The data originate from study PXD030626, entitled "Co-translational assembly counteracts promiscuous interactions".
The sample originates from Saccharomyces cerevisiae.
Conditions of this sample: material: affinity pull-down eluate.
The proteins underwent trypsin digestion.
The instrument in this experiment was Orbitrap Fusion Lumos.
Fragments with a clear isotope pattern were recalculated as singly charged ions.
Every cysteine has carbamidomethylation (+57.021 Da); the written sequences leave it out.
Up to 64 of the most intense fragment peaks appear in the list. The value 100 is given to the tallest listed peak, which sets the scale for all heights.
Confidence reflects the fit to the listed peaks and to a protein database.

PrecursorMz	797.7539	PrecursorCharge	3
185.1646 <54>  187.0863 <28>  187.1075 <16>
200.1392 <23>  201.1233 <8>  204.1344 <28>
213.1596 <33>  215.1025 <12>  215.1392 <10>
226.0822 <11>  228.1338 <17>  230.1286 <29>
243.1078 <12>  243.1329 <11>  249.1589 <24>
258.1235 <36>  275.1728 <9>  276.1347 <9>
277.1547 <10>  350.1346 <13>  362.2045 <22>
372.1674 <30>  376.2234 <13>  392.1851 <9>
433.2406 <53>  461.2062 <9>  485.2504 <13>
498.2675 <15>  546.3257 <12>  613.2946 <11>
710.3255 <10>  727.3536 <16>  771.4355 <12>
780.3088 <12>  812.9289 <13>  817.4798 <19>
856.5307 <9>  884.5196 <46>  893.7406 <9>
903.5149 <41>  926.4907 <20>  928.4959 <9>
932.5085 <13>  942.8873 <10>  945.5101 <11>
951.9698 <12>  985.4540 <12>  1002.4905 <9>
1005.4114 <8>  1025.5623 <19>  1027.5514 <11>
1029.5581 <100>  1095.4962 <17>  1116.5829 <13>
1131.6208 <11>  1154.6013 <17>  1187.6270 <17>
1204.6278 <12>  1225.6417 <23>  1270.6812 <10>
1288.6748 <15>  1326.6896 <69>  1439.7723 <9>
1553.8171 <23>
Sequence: VIYIDYANITAEVSLLDHDVK - confident
Explained intensity: 28%
Bond coverage: 13 of 20
Taxon: Saccharomyces cerevisiae
Observed mass: 2390.240 Da
Order taken from the database: V1-I2, D5-Y6, S14-L16, H18-K21
Identified fragments: 498.2675 is y4 | 613.2946 is y5 +D | 926.4907 is y8 +SLL | 1025.5623 is y9 +V | 1154.6013 is y10 +E | 1225.6417 is y11 +A | 1326.6896 is y12 +T | 1439.7723 is y13 +I | 1553.8171 is y14 +N | 812.9289 is y15²⁺ +A | 951.9698 is y17²⁺ +DY | 213.1596 is b2 +VI | 376.2234 is b3 +Y | 185.1646 is a2 | 350.1346 is internal DYA